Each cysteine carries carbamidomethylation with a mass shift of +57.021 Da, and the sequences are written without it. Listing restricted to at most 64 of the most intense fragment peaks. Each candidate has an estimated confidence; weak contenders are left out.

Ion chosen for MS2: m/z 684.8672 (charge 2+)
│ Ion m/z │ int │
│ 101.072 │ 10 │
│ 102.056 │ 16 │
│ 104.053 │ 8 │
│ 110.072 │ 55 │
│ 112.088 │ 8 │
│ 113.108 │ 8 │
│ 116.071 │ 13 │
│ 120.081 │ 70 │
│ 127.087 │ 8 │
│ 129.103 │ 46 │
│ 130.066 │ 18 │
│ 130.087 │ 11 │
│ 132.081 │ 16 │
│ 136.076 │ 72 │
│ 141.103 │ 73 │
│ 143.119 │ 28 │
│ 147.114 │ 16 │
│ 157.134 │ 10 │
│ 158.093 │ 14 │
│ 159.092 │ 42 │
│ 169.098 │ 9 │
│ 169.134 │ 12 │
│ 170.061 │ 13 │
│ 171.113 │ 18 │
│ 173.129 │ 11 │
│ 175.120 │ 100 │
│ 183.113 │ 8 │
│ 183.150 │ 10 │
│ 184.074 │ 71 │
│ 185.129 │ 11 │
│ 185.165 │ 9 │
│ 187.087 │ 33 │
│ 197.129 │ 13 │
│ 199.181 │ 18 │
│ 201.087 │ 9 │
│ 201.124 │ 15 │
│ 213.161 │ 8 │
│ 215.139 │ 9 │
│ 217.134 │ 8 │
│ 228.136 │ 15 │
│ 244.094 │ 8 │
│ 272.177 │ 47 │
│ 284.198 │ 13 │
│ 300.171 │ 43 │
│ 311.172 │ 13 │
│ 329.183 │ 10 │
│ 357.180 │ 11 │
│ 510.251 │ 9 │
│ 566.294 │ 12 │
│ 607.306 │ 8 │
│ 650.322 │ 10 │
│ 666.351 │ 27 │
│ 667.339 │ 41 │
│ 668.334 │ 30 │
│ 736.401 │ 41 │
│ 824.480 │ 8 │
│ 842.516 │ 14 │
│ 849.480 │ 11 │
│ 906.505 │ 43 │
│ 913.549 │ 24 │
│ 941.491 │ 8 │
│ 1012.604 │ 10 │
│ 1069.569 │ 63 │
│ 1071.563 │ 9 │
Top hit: LWYGIGILYDR
Assignment confidence: 99%
Calculated mass: 1367.7238 Da | Error: -2.9 ppm | Matched intensity: 36% | From protein: RCM-1 (rcm-1, V5INE2) | Position in protein: 150-160 | Species: Neurospora crassa | Measured neutral mass: 1367.720 Da | Residues the ladder does not order: L1-W2, G6-I7, L8-D10
Fragment matches: imm. R-NH3 = 112.088, imm. Y = 136.076, y1-NH3 = 158.093, imm. W = 159.092, y1 = 175.120, int(GIG) = 228.136, a2 = 272.177, int(IGI) = 284.198, b2 = 300.171, y4 = 566.294, y6 = 736.401, y7 = 849.480, y8 = 906.505, y9 = 1069.569

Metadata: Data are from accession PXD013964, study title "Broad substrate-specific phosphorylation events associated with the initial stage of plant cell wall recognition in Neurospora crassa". The sample was sourced from Neurospora crassa. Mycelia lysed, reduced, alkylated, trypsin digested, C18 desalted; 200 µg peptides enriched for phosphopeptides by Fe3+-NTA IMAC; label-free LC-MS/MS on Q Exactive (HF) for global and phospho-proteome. Conditions of this sample: strain: FGSC 2489; genotype: wild type; medium: Vogel's salts, pre-grown on 2% sucrose; treatment: D-xylose; dose: 2 mM; time: 2 minute. Digested with trypsin.